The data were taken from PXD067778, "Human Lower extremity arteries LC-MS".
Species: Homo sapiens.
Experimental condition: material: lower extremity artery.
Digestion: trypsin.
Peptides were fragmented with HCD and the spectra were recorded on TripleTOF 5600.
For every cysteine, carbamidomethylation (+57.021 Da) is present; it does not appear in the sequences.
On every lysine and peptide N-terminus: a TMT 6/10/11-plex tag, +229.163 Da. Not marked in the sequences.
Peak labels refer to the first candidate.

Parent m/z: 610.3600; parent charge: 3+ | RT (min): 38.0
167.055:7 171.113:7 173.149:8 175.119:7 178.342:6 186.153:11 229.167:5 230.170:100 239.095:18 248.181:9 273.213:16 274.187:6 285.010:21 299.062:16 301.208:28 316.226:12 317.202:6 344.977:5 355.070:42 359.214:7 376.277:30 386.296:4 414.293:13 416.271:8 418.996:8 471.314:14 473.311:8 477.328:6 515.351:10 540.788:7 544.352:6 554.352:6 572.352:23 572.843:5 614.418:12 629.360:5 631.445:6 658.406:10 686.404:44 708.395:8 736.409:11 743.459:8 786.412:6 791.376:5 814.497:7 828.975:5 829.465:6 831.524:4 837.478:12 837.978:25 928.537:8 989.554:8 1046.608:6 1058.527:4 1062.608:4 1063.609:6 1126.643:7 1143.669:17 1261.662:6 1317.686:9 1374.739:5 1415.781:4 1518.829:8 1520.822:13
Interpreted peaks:
376.277  y1
631.445  y3
316.226  y3 2+
831.524  y5
416.271  y5 2+
1046.608  y7
1143.669  y8
629.360  y9 2+
1415.781  y11
708.395  y11 2+
301.208  b1
414.293  b2
471.314  b3
686.404  b5
515.351  y2-NH3
614.418  y3-NH3
743.459  y4-NH3
814.497  y5-NH3
928.537  y6-NH3
1126.643  y8-NH3
554.352  b4-H2O
273.213  a1
386.296  a2
658.406  a5
230.170  cleaved tag
Rank 1: ALGTNPTNAEVRK 99%
Modified residues: only the fixed ones
Calculated mass: 1828.0572 Da
Mass error: +0.5 ppm
Matched intensity: 51%
Cleavages seen: 9 of 12
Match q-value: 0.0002
Source protein: Myosin light chain 1/3, skeletal muscle isoform (MYL1, P05976)
Position in protein: 81-93
Neutral mass: 1828.058 Da